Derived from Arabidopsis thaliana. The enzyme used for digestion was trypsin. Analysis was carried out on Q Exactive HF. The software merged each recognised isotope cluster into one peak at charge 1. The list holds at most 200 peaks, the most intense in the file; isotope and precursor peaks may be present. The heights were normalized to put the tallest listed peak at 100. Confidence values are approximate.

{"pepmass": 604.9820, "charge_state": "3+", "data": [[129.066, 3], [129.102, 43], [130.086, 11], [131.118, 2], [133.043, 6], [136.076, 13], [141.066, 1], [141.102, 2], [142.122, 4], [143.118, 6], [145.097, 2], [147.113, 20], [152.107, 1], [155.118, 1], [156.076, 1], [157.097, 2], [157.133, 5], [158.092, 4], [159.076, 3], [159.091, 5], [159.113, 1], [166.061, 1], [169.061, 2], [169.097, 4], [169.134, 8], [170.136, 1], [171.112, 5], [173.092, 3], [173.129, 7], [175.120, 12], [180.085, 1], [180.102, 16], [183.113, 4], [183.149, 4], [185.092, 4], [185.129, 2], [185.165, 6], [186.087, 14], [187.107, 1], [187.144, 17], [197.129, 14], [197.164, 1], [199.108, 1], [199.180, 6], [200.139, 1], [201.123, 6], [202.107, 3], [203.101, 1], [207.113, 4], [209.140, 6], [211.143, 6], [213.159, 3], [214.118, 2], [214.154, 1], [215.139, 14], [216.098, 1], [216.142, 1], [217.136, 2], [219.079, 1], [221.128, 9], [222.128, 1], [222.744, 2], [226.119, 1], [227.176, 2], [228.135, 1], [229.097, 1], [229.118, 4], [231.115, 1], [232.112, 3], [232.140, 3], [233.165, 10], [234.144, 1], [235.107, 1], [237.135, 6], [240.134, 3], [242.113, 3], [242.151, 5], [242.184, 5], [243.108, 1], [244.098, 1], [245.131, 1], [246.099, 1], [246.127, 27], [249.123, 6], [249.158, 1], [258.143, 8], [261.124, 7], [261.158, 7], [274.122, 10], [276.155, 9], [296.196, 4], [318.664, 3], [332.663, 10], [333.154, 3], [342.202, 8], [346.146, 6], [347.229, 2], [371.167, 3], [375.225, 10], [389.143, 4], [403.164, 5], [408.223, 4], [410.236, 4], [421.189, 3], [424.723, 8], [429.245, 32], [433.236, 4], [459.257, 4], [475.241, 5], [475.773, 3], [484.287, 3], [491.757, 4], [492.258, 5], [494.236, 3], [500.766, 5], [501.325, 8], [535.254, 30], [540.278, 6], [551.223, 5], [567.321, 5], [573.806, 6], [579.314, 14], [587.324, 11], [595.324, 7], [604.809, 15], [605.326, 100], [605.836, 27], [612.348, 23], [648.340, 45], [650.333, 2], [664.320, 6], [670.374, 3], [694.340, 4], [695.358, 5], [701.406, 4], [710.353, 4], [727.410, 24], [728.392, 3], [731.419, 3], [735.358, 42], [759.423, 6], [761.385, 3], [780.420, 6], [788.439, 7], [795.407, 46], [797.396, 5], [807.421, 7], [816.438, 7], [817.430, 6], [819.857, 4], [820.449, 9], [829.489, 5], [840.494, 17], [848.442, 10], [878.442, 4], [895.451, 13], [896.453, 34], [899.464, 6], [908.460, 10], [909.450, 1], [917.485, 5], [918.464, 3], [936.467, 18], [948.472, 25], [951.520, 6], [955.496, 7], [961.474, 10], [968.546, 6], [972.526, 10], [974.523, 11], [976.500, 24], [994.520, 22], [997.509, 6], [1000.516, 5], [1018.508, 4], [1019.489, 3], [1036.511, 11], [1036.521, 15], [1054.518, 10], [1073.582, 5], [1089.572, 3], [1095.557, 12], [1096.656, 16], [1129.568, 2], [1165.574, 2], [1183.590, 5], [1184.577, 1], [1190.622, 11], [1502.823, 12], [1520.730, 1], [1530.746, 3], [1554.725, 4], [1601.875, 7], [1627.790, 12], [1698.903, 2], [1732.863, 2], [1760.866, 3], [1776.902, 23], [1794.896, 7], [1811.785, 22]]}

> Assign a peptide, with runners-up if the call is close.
{"KLGQGQFGTTFLC[Carbamidomethyl]VEK": "99%"}

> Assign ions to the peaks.
m/z 129.102: y1-H2O
m/z 130.086: y1-NH3
m/z 133.043: imm C(cam)
m/z 141.102: b3-H2O^2
m/z 147.113: y1
m/z 242.184: b2
m/z 243.108: internal GQG
m/z 258.143: y2-H2O
m/z 276.155: y2
m/z 333.154: internal GQF
m/z 371.167: internal GQGQ
m/z 375.225: y3
m/z 410.236: b4-NH3
m/z 421.189: internal FLC[Carbamidomethyl]
m/z 484.287: b5
m/z 500.766: b10-H2O^2
m/z 535.254: y4
m/z 595.324: b6-NH3
m/z 612.348: b6
m/z 648.340: y5
m/z 731.419: a7
m/z 759.423: b7
m/z 788.439: a8
m/z 795.407: y6
m/z 816.438: b8
m/z 878.442: y7-H2O
m/z 896.453: y7
m/z 899.464: b9-H2O
m/z 917.485: b9
m/z 997.509: y8
m/z 1000.516: b10-H2O
m/z 1036.511: y9-H2O
m/z 1054.518: y9
m/z 1183.590: y10-H2O
m/z 1184.577: y10-NH3
m/z 1554.725: y14-NH3